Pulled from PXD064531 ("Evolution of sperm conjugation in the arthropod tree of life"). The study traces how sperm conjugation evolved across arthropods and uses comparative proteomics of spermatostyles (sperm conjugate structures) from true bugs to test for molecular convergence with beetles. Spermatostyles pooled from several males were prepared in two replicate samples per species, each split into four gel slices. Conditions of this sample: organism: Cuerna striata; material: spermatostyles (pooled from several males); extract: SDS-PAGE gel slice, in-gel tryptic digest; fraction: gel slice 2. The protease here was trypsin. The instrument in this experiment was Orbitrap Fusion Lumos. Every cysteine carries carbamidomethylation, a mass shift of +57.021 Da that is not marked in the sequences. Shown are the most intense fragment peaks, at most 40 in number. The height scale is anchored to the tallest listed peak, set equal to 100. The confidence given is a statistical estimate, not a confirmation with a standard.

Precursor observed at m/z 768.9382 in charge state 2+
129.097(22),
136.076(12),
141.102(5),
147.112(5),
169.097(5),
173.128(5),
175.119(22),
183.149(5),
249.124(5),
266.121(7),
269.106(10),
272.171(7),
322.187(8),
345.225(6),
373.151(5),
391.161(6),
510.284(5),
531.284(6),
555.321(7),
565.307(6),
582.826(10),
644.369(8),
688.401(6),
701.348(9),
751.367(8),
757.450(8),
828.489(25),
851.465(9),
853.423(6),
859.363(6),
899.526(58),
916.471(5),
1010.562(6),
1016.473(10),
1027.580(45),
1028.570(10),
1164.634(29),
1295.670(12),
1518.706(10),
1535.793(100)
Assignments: 175.12 -> y1+ +R, 345.23 -> y3+ +AV, 531.28 -> y5+ +GE, 644.37 -> y6+ +L, 757.45 -> y7+ +L, 828.49 -> y8+ +A, 899.53 -> y9+ +A, 1027.58 -> y10+ +Q, 1164.63 -> y11+ +H, 582.83 -> y11++, 1295.67 -> y12+ +M, 510.28 -> b4+, 1010.56 -> y10-NH3+, 266.12 -> internal HQ, 269.11 -> internal MH
Top hit: KLMHQAALLGEAVR (confidence 0.99)
Mods: none
Elemental formula: C67H117N21O18S
Theoretical neutral mass: 1535.8606 Da
Precursor mass error: +0.8 ppm
Share of listed intensity explained: 48%
Backbone bonds with an ion: 10 of 13
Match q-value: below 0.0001
Order not fixed by the main ion series: K1-L2, G10-E11, A12-V13